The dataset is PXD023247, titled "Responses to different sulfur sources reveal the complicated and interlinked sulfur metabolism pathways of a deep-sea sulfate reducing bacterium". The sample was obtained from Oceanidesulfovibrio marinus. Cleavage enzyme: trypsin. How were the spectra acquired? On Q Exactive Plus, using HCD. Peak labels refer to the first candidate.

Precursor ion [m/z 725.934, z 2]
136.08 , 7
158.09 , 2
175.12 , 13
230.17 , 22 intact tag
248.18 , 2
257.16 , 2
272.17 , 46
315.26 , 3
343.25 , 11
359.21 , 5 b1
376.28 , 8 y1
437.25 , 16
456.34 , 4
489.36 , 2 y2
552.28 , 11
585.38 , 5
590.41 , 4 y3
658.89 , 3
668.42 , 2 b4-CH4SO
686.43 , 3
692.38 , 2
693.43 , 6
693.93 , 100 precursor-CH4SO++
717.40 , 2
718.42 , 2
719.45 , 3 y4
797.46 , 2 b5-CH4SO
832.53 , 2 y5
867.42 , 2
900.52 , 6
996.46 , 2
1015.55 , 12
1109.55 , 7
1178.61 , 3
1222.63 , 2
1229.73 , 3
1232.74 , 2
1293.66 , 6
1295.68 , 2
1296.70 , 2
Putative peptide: (tmt)-EM(ox)LLETLK(tmt) - strong
Formula: C59[13C]8H117N11[15N]2O19S; Explained intensity: 44%; Source protein: Response regulator (DQK91_00685, A0A6P1ZPK3); Protein positions: 15-22; Species: Oceanidesulfovibrio marinus; Measured neutral mass: 1449.853 Da; Order not fixed by the main ion series: M2-L3